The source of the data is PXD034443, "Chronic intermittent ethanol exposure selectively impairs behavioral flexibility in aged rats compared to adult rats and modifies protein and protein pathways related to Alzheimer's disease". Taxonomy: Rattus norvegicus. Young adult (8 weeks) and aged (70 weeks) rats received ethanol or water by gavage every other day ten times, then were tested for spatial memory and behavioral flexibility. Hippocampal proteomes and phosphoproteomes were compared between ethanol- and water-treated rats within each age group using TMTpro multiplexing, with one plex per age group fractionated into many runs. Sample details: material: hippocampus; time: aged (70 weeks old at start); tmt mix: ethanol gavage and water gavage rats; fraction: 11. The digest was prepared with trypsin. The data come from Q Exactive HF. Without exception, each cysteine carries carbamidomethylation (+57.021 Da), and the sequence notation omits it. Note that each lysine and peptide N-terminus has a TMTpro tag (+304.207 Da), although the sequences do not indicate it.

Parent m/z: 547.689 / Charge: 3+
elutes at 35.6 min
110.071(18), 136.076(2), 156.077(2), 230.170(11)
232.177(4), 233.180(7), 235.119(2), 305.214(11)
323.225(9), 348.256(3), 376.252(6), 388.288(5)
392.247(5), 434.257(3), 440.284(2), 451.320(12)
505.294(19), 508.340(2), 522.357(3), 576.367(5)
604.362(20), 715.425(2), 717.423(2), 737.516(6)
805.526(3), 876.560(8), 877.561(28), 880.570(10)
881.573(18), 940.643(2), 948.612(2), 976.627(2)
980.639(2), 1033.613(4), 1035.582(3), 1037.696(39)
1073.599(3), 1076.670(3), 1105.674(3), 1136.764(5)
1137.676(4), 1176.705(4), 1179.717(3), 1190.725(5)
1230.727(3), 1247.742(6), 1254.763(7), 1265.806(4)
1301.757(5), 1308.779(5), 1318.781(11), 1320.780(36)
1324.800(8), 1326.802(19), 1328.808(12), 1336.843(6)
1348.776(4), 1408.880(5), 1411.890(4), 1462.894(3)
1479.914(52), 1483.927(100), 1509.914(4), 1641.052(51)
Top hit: AEVPGKK
Match confidence: 99%
Modified residues: only the fixed ones | Molecular formula: C56[13C]21H132N12[15N]6O19 | Cleavages seen: 5 of 6 | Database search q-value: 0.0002 | Source protein: RCG56853, isoform CRA_a (Slc25a53, A6KNU8) | Location: 51-57 | Order not shown by the fragments: G5-K6
Fragment annotation: y1 (451.320), y3 (940.643), y4 (1037.696), y5 (1136.764), y6 (1265.806), b1 (376.252), b2 (505.294), b3 (604.362), a1 (348.256), a3 (576.367), parent (1641.052), intact tag (305.214)